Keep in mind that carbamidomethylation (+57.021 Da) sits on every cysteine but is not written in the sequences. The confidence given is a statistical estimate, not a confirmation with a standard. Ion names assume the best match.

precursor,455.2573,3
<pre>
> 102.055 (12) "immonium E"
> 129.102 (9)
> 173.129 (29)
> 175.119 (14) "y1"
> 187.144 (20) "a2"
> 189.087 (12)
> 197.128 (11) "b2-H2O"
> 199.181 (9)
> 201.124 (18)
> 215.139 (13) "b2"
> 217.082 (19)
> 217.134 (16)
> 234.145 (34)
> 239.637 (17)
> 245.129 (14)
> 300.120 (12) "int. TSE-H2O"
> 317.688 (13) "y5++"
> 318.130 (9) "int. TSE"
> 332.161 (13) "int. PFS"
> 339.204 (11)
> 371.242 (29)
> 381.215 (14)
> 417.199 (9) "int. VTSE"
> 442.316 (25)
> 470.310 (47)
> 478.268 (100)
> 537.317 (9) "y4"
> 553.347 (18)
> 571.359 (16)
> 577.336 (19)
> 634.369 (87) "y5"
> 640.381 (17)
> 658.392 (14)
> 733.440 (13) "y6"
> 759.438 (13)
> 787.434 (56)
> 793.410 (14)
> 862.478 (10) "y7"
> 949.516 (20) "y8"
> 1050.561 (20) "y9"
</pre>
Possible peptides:
1. ITVTSEVPFSKR [99%]
Formula: C61H102N16O19; Precursor mass error: -0.5 ppm; Matched intensity: 33%; Organism: Homo sapiens; Measured neutral mass: 1362.750 Da; Order not shown by the fragments: I1-T2, F9-K11

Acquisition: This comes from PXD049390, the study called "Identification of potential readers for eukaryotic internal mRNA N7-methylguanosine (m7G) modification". Sample source (organism): Homo sapiens. Experimental condition: strain: HepG2; material: cell lysate; extract: biotinylated RNA probe streptavidin pull-down; fraction: gel band 10. Enzyme: trypsin. Data acquired on Orbitrap Fusion Lumos.